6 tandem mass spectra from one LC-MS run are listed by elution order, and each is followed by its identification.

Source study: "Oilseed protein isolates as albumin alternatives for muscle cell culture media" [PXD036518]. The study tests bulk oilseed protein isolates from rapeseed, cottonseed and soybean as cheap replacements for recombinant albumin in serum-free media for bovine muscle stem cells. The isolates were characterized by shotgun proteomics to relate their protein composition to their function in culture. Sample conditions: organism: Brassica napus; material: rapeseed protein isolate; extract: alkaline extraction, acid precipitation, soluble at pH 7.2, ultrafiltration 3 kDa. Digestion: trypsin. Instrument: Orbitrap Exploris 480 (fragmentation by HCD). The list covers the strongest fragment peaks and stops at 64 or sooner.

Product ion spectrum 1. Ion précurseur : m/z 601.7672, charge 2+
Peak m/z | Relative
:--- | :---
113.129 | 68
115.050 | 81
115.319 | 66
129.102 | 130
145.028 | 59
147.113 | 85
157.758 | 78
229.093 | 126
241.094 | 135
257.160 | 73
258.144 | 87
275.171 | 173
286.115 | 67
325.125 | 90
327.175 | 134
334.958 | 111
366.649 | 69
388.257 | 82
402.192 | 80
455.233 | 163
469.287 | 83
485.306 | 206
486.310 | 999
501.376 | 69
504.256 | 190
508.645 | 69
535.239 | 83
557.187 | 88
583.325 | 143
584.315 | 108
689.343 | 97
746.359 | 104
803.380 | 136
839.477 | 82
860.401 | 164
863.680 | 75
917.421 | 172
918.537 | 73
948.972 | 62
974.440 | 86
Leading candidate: GGGGGGGGGGQGGGWK (99%)
Peak labels:
mz,ion
147.113,y1
504.256,y5
689.343,y7
746.359,y8
803.380,y9
402.192,y9(2+)
860.401,y10
917.421,y11
974.440,y12
115.050,b2
229.093,b4
286.115,b5
129.102,y1-H2O
325.125,b6-H2O

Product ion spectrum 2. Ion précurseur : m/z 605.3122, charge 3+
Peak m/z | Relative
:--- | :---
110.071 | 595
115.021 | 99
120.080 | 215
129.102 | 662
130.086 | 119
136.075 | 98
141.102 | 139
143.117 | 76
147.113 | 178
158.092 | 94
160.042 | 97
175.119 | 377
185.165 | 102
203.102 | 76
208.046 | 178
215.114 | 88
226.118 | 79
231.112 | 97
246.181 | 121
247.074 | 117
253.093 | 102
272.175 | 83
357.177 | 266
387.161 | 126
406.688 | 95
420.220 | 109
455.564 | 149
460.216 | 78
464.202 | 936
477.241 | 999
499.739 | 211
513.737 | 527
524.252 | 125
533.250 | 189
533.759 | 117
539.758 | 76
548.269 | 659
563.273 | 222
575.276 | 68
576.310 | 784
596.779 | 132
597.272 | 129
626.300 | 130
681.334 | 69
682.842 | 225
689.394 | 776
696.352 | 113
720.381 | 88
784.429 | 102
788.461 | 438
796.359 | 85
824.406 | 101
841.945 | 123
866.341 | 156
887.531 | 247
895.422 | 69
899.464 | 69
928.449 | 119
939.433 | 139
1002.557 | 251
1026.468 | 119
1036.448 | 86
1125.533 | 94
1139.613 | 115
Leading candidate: MDKSNVHDVVLVGGSTR (99%)
Peak labels:
mz,ion
175.119,y1
420.220,y4
477.241,y5
576.310,y6
689.394,y7
788.461,y8
887.531,y9
1002.557,y10
1139.613,y11
720.381,y14(2+)
784.429,y15(2+)
841.945,y16(2+)
247.074,b2
406.688,b7(2+)
464.202,b8(2+)
1026.468,b9
513.737,b9(2+)
1125.533,b10
563.273,b10(2+)
158.092,y1-NH3
460.216,y5-NH3
253.093,HD internal
110.071,imm(H)
Probably mixed in: DRDQYGMIGR (2+, m/z 605.78): b3 387.161, y6 696.352, y7 824.406, b7 866.341, y8 939.433, b9 1036.448

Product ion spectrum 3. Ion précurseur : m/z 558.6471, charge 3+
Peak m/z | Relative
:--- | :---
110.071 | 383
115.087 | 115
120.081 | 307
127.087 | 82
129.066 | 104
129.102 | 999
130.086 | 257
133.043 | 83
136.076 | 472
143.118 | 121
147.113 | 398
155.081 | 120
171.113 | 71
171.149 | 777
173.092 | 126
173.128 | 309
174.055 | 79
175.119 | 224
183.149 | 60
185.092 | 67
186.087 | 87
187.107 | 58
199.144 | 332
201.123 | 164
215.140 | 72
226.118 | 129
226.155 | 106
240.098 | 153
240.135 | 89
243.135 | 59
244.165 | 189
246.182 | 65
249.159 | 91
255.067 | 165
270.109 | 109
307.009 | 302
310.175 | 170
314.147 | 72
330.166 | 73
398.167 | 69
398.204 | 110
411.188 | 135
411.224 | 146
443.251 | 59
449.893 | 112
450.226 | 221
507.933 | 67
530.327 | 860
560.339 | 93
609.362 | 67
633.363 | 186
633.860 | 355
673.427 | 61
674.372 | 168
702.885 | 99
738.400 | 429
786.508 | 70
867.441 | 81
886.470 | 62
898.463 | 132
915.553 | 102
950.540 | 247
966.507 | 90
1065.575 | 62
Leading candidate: VVAGPGDKPMIVVTYK (99%)
Peak labels:
mz,ion
147.113,y1
310.175,y2
411.224,y3
609.362,y5
950.540,y8
674.372,y12(2+)
702.885,y13(2+)
738.400,y14(2+)
199.144,b2
1065.575,b11
129.102,y1-H2O
130.086,y1-NH3
171.149,a2
226.118,AGP internal
270.109,PGD internal
398.204,PGDK internal
136.076,imm(Y)

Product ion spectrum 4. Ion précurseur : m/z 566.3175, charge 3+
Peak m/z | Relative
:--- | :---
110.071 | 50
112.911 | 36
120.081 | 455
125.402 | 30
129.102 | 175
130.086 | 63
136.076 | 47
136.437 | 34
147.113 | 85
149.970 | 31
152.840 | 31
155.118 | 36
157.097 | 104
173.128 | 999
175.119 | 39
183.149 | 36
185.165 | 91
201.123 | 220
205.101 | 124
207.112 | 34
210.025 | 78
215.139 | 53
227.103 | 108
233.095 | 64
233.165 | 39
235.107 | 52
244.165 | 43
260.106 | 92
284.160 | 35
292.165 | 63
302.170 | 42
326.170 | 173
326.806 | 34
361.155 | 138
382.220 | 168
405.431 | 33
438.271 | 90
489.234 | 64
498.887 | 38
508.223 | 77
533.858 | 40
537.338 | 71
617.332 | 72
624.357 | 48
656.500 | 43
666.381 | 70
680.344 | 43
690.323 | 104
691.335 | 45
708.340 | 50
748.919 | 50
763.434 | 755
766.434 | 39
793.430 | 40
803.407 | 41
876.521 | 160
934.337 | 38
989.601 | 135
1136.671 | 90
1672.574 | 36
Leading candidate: TVTMQFLLPEVYKK (99%)
Peak labels:
mz,ion
147.113,y1
438.271,y3
537.338,y4
666.381,y5
763.434,y6
382.220,y6(2+)
876.521,y7
989.601,y8
1136.671,y9
201.123,b2
302.170,b3
708.340,b6
129.102,y1-H2O
130.086,y1-NH3
624.357,y10-NH3(2+)
284.160,b3-H2O
690.323,b6-H2O
803.407,b7-H2O
173.128,a2
680.344,a6
205.101,TM-CO internal
227.103,PE internal
233.095,TM internal
260.106,MQ internal
292.165,YK internal
326.170,PEV internal
361.155,TMQ internal
489.234,PEVY internal
508.223,TMQF internal
617.332,PEVYK internal
120.081,imm(F)
136.076,imm(Y)

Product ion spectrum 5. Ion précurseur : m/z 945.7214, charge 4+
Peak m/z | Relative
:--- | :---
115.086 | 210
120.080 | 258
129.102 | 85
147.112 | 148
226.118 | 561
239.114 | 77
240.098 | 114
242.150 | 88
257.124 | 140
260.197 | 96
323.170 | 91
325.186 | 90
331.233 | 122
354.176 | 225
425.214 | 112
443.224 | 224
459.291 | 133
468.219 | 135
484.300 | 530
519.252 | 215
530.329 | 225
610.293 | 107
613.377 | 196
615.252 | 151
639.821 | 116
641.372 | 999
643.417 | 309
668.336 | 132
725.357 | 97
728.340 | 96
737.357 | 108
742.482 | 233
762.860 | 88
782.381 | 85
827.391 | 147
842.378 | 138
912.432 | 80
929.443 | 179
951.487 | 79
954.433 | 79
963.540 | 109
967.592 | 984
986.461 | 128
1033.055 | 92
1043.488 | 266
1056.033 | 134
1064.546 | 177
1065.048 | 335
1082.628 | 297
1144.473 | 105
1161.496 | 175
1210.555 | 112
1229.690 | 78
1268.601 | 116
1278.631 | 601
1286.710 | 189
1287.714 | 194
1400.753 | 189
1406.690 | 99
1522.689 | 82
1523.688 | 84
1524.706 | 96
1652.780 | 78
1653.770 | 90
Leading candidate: LAGSNPQGGFGGPQQQQPQQNM(+15.99)LNGFDPQVLAQALK (99%)
Peak labels:
mz,ion
147.112,y1
260.197,y2
331.233,y3
459.291,y4
530.329,y5
643.417,y6
742.482,y7
967.592,y9
484.300,y9(2+)
1082.628,y10
1229.690,y11
1286.710,y12
1400.753,y13
1064.546,y19(2+)
242.150,b3
443.224,b5
668.336,b7
725.357,b8
782.381,b9
929.443,b10
986.461,b11
1043.488,b12
1268.601,b14
1524.706,b16
1652.780,b17
129.102,y1-H2O
1056.033,y19-NH3(2+)
425.214,b5-H2O
226.118,PQ internal
257.124,QQ internal
325.186,PQV internal
354.176,PQQ internal
468.219,PQQN internal
610.293,PQQQQ internal
615.252,PQQNM(+15.99) internal
728.340,PQQNM(+15.99)L internal
120.080,imm(F)
1065.048,y19(2+) iso1
1287.714,y12 iso1
1653.770,b17 iso1

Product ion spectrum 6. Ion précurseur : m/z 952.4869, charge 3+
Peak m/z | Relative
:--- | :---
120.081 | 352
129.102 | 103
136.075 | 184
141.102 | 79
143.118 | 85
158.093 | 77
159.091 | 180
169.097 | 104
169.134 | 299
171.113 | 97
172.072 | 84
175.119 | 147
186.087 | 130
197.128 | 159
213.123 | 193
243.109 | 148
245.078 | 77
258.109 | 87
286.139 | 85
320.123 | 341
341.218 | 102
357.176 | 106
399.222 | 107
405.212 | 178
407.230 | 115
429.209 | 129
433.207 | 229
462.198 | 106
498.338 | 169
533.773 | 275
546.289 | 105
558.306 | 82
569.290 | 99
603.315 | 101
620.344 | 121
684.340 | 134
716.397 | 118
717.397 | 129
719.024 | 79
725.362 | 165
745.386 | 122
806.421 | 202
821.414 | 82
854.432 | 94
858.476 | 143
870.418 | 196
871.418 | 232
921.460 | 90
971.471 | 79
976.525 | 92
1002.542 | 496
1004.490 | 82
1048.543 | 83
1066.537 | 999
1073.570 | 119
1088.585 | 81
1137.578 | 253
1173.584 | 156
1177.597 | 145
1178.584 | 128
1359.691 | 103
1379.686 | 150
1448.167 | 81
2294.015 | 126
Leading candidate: FDGILGLGFQEISVGNAAPVWYNM(+15.99)LK (99%)
Peak labels:
mz,ion
407.230,y3
684.340,y5
870.418,y6
1066.537,y8
533.773,y8(2+)
1137.578,y9
569.290,y9(2+)
1379.686,y12
320.123,b3
433.207,b4
546.289,b5
603.315,b6
716.397,b7
1048.543,b10
1177.597,b11
129.102,y1-H2O
620.344,y5-CH4SO
806.421,y6-CH4SO
1002.542,y8-CH4SO
1073.570,y9-CH4SO
1359.691,b13-H2O
405.212,a4
141.102,AP-CO internal
143.118,GI-CO internal
158.093,NA-CO internal
169.097,AP internal
169.134,PV-CO internal
171.113,GI internal
172.072,GN internal
186.087,NA internal
197.128,PV internal
243.109,GNA internal
258.109,QE internal
286.139,DGI internal
341.218,GILG internal
399.222,DGIL internal
462.198,GFQE internal
120.081,imm(F)
136.075,imm(Y)
159.091,imm(W)